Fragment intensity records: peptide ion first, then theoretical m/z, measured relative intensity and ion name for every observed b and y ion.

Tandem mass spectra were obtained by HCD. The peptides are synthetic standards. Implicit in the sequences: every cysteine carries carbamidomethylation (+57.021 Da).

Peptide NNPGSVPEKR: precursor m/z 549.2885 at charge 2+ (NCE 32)
- 435.25 [1.00] y8^2
- 869.48 [0.86] y8
- 529.31 [0.38] y4
- 229.09 [0.28] b2
- 772.43 [0.19] y7
- 303.21 [0.13] y2
- 715.41 [0.12] y6
- 175.12 [0.09] y1
- 492.27 [0.08] y9^2
- 628.38 [0.08] y5
- 326.15 [0.02] b3
- 386.72 [0.02] y7^2

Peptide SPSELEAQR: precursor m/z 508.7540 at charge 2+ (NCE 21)
- 465.24 [1.00] y8^2
- 616.34 [1.00] y5
- 832.42 [0.72] y7
- 503.26 [0.65] y4
- 401.17 [0.62] b4
- 185.09 [0.39] b2
- 416.71 [0.36] y7^2
- 745.38 [0.31] y6
- 514.25 [0.20] b5
- 272.12 [0.19] b3
- 374.21 [0.19] y3
- 175.12 [0.13] y1
- 643.29 [0.13] b6

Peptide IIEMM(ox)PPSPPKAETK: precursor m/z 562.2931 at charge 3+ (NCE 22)
- 729.85 [1.00] y13^2
- 227.18 [0.27] b2
- 526.29 [0.22] y10^2
- 786.39 [0.19] y14^2
- 665.33 [0.14] y12^2
- 599.81 [0.09] y11^2
- 1051.58 [0.08] y10
- 248.16 [0.05] y2
- 356.22 [0.05] b3
- 634.29 [0.02] b5
- 770.44 [0.02] y7

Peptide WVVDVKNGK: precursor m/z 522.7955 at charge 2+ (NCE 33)
- 759.44 [1.00] y7
- 660.37 [0.34] y6
- 286.15 [0.29] b2
- 147.11 [0.28] y1
- 545.34 [0.25] y5
- 858.50 [0.24] y8
- 318.18 [0.21] y3
- 446.27 [0.15] y4
- 204.13 [0.06] y2
- 380.22 [0.06] y7^2
- 330.69 [0.03] y6^2

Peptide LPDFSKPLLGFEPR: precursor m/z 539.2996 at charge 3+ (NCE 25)
- 703.38 [1.00] y12^2
- 751.90 [0.89] y13^2
- 272.17 [0.41] y2
- 605.30 [0.41] y5
- 645.86 [0.27] y11^2
- 928.53 [0.24] y8
- 211.14 [0.16] b2
- 449.76 [0.16] b8^2
- 718.39 [0.16] y6
- 506.30 [0.11] b9^2
- 548.28 [0.11] y4
- 393.21 [0.08] b7^2
- 464.77 [0.08] y8^2
- 672.86 [0.08] b12^2
- 359.70 [0.05] y6^2
- 560.27 [0.05] b5
- 572.33 [0.05] y10^2
- 688.37 [0.05] b6

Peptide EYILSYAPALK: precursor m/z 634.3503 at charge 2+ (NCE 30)
- 749.42 [1.00] y7
- 862.50 [0.81] y8
- 293.11 [0.74] b2
- 428.29 [0.64] y4
- 662.39 [0.31] y6
- 975.59 [0.26] y9
- 499.32 [0.22] y5
- 406.20 [0.19] b3
- 147.11 [0.09] y1
- 260.20 [0.07] y2
- 431.76 [0.02] y8^2
- 331.23 [0.01] y3

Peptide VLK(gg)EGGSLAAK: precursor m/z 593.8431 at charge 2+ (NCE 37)
- 732.39 [1.00] y8
- 603.35 [0.86] y7
- 974.53 [0.53] y9
- 455.30 [0.31] b3
- 147.11 [0.26] y1
- 218.15 [0.26] y2
- 487.77 [0.25] y9^2
- 289.19 [0.23] y3
- 544.31 [0.16] y10^2
- 213.16 [0.13] b2
- 402.27 [0.11] y4
- 546.32 [0.09] y6
- 1087.61 [0.09] y10
- 489.30 [0.06] y5
- 485.27 [0.05] b9^2

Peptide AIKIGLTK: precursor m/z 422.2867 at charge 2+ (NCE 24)
- 659.45 [1.00] y6
- 330.23 [0.43] y6^2
- 531.35 [0.41] y5
- 185.13 [0.22] b2
- 147.11 [0.20] y1
- 386.77 [0.17] y7^2
- 418.27 [0.17] y4
- 248.16 [0.10] y2
- 426.31 [0.08] b4
- 361.24 [0.05] y3
- 697.46 [0.05] b7
- 313.22 [0.04] b3
- 596.41 [0.03] b6
- 772.53 [0.03] y7

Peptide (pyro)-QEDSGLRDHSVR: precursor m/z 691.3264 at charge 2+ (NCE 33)
- 498.28 [1.00] y4
- 884.37 [0.75] b8
- 513.78 [0.41] y9^2
- 175.12 [0.21] y1
- 613.31 [0.11] y5
- 571.29 [0.06] y10^2
- 769.35 [0.06] b7
- 361.22 [0.05] y3
- 1021.43 [0.04] b9
- 356.11 [0.03] b3
- 470.26 [0.03] y8^2
- 511.22 [0.03] b9^2
- 554.74 [0.03] b10^2
- 1207.53 [0.03] b11
- 241.08 [0.02] b2
- 500.16 [0.02] b5

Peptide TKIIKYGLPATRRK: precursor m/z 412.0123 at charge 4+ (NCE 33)
- 531.31 [1.00] y9^2
- 449.78 [0.66] y8^2
- 595.36 [0.51] y10^2
- 364.73 [0.32] y6^2
- 651.90 [0.18] y11^2
- 230.15 [0.16] b2
- 343.23 [0.14] b3
- 397.24 [0.11] y10^3
- 472.63 [0.09] y12^3
- 515.33 [0.06] y13^3
- 421.27 [0.05] y7^2
- 456.32 [0.05] b4
- 354.55 [0.03] y9^3
- 434.94 [0.03] y11^3
- 708.45 [0.03] y12^2
- 147.11 [0.02] y1
- 243.49 [0.02] y6^3
- 543.34 [0.02] b10^2
- 728.45 [0.02] y6
- 303.21 [0.01] y2

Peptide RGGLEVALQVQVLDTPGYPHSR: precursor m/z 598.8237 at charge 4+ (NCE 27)
- 683.38 [1.00] b7
- 813.40 [0.62] y7
- 924.53 [0.55] b9
- 496.26 [0.48] y4
- 407.20 [0.45] y7^2
- 612.35 [0.37] b6
- 796.47 [0.37] b8
- 342.20 [0.34] b7^2
- 398.74 [0.33] b8^2
- 571.78 [0.26] y10^2
- 621.32 [0.24] y11^2
- 685.35 [0.23] y12^2
- 457.73 [0.22] y8^2
- 1029.47 [0.22] y9
- 512.30 [0.18] b10^2
- 914.45 [0.18] y8
- 513.28 [0.17] b5
- 1142.56 [0.17] y10
- 1023.59 [0.16] b10
- 462.77 [0.15] b9^2
- 734.88 [0.15] y13^2
- 515.24 [0.10] y9^2
- 716.35 [0.10] y6
- 625.86 [0.08] b12^2
- 798.91 [0.08] y14^2
- 576.33 [0.07] b11^2
- 306.68 [0.06] b6^2
- 330.17 [0.06] y5^2
- 659.33 [0.06] y5
- 1241.63 [0.06] y11
- 1151.65 [0.05] b11
- 248.63 [0.04] y4^2
- 262.15 [0.03] y2
- 175.12 [0.02] y1
- 457.23 [0.02] y12^3
- 490.26 [0.02] y13^3
- 532.94 [0.02] y14^3
- 570.64 [0.02] y15^3
- 855.45 [0.02] y15^2
- 1369.69 [0.01] y12

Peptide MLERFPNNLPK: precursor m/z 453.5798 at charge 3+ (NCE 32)
- 244.17 [1.00] y2
- 614.35 [0.69] y10^2
- 557.80 [0.51] y9^2
- 147.11 [0.16] y1
- 493.28 [0.11] y8^2
- 682.39 [0.07] y6
- 245.13 [0.06] b2
- 530.28 [0.06] b4
- 357.25 [0.05] y3
- 585.34 [0.02] y5
- 677.34 [0.02] b5
- 829.46 [0.02] y7
- 1002.48 [0.02] b8
- 341.70 [0.01] y6^2

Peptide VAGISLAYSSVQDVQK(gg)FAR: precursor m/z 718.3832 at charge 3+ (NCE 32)
- 1105.57 [1.00] y8
- 228.13 [0.81] b3
- 977.52 [0.69] y7
- 763.42 [0.57] y5
- 171.11 [0.53] b2
- 1378.71 [0.50] y11
- 862.49 [0.37] y6
- 1291.65 [0.37] b13
- 393.22 [0.32] y3
- 635.36 [0.31] y4
- 1204.64 [0.28] y9
- 1541.77 [0.22] y12
- 175.12 [0.18] y1
- 246.16 [0.15] y2
- 771.39 [0.14] y12^2
- 689.86 [0.13] y11^2
- 806.91 [0.10] y13^2
- 1612.81 [0.10] y13
- 341.22 [0.07] b4
- 382.21 [0.06] y5^2
- 428.25 [0.05] b5
- 553.29 [0.05] y8^2
- 541.33 [0.04] b6
- 602.83 [0.04] y9^2
- 612.37 [0.04] b7
- 906.97 [0.04] y15^2
- 775.43 [0.03] b8
- 431.75 [0.02] y6^2

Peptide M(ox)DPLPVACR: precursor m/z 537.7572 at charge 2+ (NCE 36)
- 602.31 [1.00] y5
- 812.44 [0.59] y7
- 263.07 [0.18] b2
- 360.12 [0.13] b3
- 301.66 [0.12] y5^2
- 406.19 [0.08] y3
- 715.39 [0.08] y6
- 175.12 [0.05] y1
- 505.26 [0.05] y4
- 335.15 [0.02] y2
- 473.21 [0.02] b4
- 927.47 [0.02] y8